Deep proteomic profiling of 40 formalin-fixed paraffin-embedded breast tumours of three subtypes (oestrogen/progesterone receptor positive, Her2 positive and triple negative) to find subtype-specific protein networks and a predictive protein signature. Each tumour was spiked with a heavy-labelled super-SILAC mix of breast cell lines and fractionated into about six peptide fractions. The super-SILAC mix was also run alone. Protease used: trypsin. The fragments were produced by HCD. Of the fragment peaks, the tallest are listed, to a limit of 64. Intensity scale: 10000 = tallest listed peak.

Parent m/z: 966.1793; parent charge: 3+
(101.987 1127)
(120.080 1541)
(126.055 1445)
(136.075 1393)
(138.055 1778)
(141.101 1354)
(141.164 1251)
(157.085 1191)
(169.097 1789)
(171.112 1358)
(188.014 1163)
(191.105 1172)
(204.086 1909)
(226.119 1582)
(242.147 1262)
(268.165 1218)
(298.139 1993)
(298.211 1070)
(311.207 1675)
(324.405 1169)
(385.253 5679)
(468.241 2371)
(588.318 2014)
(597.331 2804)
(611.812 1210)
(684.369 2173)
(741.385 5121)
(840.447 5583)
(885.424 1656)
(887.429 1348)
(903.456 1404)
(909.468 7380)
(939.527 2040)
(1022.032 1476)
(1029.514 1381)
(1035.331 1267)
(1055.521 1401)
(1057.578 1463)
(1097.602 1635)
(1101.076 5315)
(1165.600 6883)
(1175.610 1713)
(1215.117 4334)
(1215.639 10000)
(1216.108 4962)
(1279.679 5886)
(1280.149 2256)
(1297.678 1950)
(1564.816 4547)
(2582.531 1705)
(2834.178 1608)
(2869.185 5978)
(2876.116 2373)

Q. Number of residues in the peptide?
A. 29 residues in total.

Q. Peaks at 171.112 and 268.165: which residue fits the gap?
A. The gap comes to 97.053. The residue that fits is proline (P), residue mass 97.053.

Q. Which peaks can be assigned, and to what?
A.
385.25	y3 +PIR
597.33	y5 +PD
684.37	y6 +S
741.39	y7 +G
840.45	y8 +V
939.53	y9 +V
1097.60	y11 +SA
1297.68	y13 +AE
1564.82	y16 +PAV
1022.03	y20²⁺
1057.58	y21²⁺ +A
1101.08	y22²⁺ +S
1165.60	y23²⁺ +E
1215.12	y24²⁺ +V
1279.68	y25²⁺ +E
909.47	y27³⁺ +PA
171.11	b2 +IG
268.17	b3 +P
468.24	b5 +AE
141.10	internal PA-CO
169.10	internal PA
226.12	internal GPA
242.15	internal AVA
298.14	internal PAE

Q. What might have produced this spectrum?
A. IGPAEVESALVEHPAVAESAVVGSPDPIR
Estimated confidence: confident, 99%